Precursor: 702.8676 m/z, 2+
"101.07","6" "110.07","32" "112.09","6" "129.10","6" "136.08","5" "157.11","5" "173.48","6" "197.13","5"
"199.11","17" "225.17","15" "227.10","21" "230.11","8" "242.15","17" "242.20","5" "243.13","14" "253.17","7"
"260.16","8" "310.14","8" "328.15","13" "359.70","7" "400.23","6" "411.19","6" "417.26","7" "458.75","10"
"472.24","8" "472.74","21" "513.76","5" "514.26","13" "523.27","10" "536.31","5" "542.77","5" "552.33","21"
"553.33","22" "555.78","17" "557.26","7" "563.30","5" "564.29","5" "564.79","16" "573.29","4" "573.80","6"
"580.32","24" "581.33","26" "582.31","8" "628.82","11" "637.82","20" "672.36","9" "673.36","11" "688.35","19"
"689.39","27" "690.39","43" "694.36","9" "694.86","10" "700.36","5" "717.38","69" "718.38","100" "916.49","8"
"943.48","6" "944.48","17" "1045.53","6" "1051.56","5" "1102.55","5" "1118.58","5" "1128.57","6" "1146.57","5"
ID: RIFYHPETTQL [near certain, 99%]
Chemical formula: C65H97N17O18; Matched intensity: 39%; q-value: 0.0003; Source protein: RNA-binding protein FXR1 (FXR1, P51114); Protein positions: 158-168; Species: Homo sapiens; Neutral mass: 1403.721 Da
Labelled peaks: 101.07 immonium Q, 110.07 immonium H, 112.09 immonium R-NH3, 136.08 immonium Y, 242.15 y2-H2O, 242.20 a2, 243.13 y2-NH3, 253.17 b2-NH3, 260.16 y2, 310.14 internal PET-H2O, 328.15 internal PET, 400.23 b3-NH3, 417.26 b3, 472.24 b7^2, 513.76 b8-H2O^2, 552.33 a4, 557.26 internal PETTQ, 563.30 b4-NH3, 573.29 b9^2, 573.80 b9^2 13C, 580.32 b4, 688.35 y6, 689.39 a5, 700.36 b5-NH3, 717.38 b5, 943.48 b7

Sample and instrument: The sample under study is from Homo sapiens. Data were acquired on peptides that had not been treated with a protease. Instrument = Orbitrap Fusion; fragmentation = HCD.